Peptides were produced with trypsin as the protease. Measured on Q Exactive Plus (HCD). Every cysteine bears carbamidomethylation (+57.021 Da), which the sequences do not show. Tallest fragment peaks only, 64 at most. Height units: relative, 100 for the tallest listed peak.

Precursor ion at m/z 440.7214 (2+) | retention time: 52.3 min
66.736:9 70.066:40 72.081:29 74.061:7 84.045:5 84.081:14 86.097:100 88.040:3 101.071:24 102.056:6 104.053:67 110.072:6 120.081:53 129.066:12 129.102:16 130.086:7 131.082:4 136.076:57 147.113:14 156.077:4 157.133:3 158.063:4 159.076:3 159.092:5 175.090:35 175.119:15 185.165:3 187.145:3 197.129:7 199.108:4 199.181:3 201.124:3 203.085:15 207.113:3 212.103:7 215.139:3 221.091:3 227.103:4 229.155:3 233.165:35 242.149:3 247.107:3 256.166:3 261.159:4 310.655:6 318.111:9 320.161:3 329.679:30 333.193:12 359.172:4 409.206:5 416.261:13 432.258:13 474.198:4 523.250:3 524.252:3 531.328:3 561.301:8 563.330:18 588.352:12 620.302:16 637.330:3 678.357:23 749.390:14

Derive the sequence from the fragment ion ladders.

Precursor: m/z 440.7214; charge: 2+; neutral mass: 879.428 Da.

Reading from the C-terminal end, the y series starts at water plus a proton (19.018):
y1 175.119: +156.101 = R
y ion 416.261: +241.142 = a mass that would fit L/I + Q
y ion 563.330: +147.069 = F
y ion 678.357: +115.027 = D
y ion 749.390: +71.033 = A
Subtracting the last y ion from MH+: 131.05 = M

b series (read from the N-terminus; start 1.007, a proton):
b2 203.085: +202.078 = a mass that would fit A + M, or D + S, or T + T
b3 318.111: +115.026 = D

From these steps alone: MADF[gap 241.142]R.

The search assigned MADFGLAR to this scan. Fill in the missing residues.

- GLA: calculated 241.143, observed 241.142
Whole peptide: calculated 879.427 Da, measured 879.428.

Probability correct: 0.99
Matched peaks:
m/z 86.10: Imm-L/I
m/z 88.04: Imm-D
m/z 104.05: Imm-M
m/z 120.08: Imm-F
m/z 175.09: a2+
m/z 175.12: y1+
m/z 203.09: b2+
m/z 242.15: int(GLA)
m/z 318.11: b3+
m/z 416.26: y4+
m/z 563.33: y5+
m/z 678.36: y6+
m/z 749.39: y7+